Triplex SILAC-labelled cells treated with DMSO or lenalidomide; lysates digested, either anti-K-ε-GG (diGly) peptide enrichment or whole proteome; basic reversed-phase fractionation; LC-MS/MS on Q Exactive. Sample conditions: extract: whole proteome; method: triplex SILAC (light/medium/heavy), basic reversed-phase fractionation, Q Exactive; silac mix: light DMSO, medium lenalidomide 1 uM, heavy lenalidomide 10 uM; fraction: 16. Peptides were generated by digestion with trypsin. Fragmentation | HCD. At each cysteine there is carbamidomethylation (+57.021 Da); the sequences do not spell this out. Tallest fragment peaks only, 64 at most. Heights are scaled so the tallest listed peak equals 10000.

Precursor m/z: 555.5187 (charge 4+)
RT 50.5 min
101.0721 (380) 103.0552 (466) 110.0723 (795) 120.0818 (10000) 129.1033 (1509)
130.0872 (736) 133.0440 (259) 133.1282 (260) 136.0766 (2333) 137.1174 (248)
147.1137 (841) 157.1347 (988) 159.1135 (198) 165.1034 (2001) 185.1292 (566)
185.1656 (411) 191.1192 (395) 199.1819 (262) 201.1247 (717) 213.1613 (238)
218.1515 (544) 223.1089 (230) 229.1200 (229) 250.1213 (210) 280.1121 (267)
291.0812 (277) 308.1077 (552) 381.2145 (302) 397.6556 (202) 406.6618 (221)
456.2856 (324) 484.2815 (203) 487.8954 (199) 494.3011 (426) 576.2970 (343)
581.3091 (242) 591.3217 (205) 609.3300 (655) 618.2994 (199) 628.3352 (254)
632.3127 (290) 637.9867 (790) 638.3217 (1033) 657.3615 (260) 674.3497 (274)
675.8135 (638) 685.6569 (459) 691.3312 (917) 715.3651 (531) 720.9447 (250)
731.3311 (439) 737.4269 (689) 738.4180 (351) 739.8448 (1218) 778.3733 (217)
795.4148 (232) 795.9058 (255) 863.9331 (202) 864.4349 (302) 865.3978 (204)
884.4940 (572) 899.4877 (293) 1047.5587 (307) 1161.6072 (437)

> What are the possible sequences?
FCGQHNQSVNYFKDLYAK - 99%

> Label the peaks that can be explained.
{"immonium Q": 101.0721, "immonium H": 110.0723, "immonium F": 120.0818, "y1-H2O": 129.1033, "y1-NH3": 130.0872, "immonium C(cam)": 133.0440, "immonium Y": 136.0766, "y1": 147.1137, "y2-NH3": 201.1247, "y2": 218.1515, "internal DL": 229.1200, "a2": 280.1121, "b2": 308.1077, "y3": 381.2145, "y4": 494.3011, "y14^3+": 576.2970, "y9^2+": 581.3091, "y5-H2O": 591.3217, "y5": 609.3300, "y16^3+": 637.9867, "y16^3+ M+1": 638.3217, "y11^2+": 674.3497, "y17^3+": 691.3312, "y6": 737.4269, "y13^2+": 795.4148, "y14^2+": 863.9331, "y14^2+ M+1": 864.4349, "y7": 884.4940, "y8": 1047.5587, "y9": 1161.6072}

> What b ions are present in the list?
b2.